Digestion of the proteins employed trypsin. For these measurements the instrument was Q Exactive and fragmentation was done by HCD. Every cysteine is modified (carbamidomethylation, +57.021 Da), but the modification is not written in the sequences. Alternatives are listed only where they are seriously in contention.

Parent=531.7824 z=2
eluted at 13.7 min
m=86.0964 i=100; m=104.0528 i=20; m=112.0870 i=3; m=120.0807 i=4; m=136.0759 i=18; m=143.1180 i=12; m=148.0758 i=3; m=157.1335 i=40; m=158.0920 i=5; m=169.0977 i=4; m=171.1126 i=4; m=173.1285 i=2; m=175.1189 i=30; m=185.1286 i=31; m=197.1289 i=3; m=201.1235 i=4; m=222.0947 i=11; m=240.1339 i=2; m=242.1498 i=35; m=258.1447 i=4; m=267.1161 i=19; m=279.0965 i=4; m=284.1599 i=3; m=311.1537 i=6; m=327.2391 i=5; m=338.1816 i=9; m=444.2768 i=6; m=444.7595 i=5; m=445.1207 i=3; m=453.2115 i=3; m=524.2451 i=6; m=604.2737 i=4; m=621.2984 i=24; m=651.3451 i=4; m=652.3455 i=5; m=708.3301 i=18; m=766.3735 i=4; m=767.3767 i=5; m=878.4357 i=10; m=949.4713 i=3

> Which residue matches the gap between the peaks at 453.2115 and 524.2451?
Gap: 71.0336 | Match: alanine (A) | Residue mass: 71.0371

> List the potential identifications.
LAGLSPAYDR
Estimated confidence: 0.99

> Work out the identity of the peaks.
86.0964 Imm-L/I, 157.1335 a2, 242.1498 b3, 185.1286 b2, 175.1189 y1, 621.2984 y5, 708.3301 y6, 136.0759 Imm-Y, 143.1180 internal-GL-CO, 878.4357 y8, 311.1537 y5++, 524.2451 y4, 158.0920 y1-NH3, 169.0977 internal-PA, 258.1447 internal-GLS, 171.1126 internal-GL, 604.2737 y5-NH3, 201.1235 internal-LS, 279.0965 internal-YD, 949.4713 y9, 453.2115 y3, 112.0870 Imm-R-NH3, 173.1285 internal-LS-CO, 240.1339 internal-GLS-H2O

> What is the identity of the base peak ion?
It is Imm-L/I at m/z 86.0964: the immonium ion of leucine or isoleucine.